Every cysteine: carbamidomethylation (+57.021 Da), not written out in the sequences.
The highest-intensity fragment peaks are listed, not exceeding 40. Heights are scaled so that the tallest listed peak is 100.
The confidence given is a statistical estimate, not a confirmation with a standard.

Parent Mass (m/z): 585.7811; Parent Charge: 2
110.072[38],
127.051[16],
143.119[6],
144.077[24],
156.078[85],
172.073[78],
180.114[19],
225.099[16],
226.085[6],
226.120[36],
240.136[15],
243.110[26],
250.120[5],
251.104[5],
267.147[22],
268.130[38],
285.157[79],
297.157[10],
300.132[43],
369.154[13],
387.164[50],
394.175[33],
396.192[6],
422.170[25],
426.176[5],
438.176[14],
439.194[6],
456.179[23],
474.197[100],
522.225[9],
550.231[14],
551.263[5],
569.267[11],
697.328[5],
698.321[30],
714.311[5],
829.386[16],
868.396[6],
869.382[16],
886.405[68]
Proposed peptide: NGLGNQLSSGSH [confident]
Mods: none
Theoretical neutral mass: 1169.5425 Da
Explained intensity: 75%
From protein: Threonylcarbamoyladenosine tRNA methylthiotransferase (CDKAL1, Q5VV42)
Residues: 520-531
Organism: Homo sapiens
Order not shown by the fragments: N1-G2, N5-L7
Identified fragments: 156.08 [y1]; 243.11 [y2]; 300.13 [y3]; 387.16 [y4]; 474.20 [y5]; 829.39 [y8]; 886.41 [y9]; 172.07 [b2]; 285.16 [b3]; 225.10 [y2-H2O]; 369.15 [y4-H2O]; 569.27 [y6-H2O]; 697.33 [y7-H2O]; 698.32 [y7-NH3]; 868.40 [y9-H2O]; 869.38 [y9-NH3]; 267.15 [b3-H2O]; 268.13 [b3-NH3]; 439.19 [b5-NH3]; 144.08 [a2]; 110.07 [immonium H]

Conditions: The biological material was derived from Homo sapiens. Peptides were fragmented with HCD.